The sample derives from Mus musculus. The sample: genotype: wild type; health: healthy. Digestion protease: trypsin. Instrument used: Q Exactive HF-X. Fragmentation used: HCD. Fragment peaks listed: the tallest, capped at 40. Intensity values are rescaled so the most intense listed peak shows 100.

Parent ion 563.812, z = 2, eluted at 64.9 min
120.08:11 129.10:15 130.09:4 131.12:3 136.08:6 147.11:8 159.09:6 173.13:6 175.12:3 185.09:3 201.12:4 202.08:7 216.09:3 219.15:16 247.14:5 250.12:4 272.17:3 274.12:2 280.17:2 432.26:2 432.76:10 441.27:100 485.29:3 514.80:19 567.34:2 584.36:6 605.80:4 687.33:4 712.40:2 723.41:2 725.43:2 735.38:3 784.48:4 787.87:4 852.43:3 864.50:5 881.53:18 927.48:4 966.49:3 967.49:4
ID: AKYDEIFLK
How sure: 0.90
Modified residues: none | Theoretical neutral mass: 1125.6070 Da | Share of listed intensity explained: 15% | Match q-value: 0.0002 | Protein's organism: Mus musculus | Order not fixed by the main ion series: A1-K2, Y3-L8
Annotated peaks: 120.08 (Imm-F), 129.10 (y1-H2O), 130.09 (y1-NH3), 136.08 (Imm-Y), 147.11 (y1), 927.48 (y7)